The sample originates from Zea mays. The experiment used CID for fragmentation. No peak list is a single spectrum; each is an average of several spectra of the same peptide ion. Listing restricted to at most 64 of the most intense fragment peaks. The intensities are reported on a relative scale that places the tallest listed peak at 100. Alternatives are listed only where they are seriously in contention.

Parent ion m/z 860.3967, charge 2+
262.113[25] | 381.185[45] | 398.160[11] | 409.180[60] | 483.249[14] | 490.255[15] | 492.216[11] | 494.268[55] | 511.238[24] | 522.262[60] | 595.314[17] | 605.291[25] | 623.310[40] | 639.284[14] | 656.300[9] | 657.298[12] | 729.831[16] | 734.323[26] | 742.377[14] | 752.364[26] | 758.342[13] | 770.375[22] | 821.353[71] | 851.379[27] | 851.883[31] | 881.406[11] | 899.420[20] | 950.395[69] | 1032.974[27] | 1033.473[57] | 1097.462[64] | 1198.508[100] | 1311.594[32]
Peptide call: GFGFITFESEDSVER
Match confidence: very strong, 99%
Modifications: none
Intensity explained: 82%
Stretches of unproven order: G1-F2, E10-D11, S12-R15
Assignments: 490.255 = y4; 734.323 = y6 +ED; 821.353 = y7 +S; 950.395 = y8 +E; 1097.462 = y9 +F; 1198.508 = y10 +T; 1311.594 = y11 +I; 656.300 = y11 2+; 729.831 = y12 2+ +F; 758.342 = y13 2+ +G; 262.113 = b3 +GFG; 409.180 = b4 +F; 522.262 = b5 +I; 623.310 = b6 +T; 770.375 = b7 +F; 899.420 = b8 +E; 752.364 = b7-H2O; 881.406 = b8-H2O; 381.185 = a4; 494.268 = a5; 595.314 = a6; 742.377 = a7; 851.379 = p-H2O 2+; 851.883 = p-H2O 2+ M+1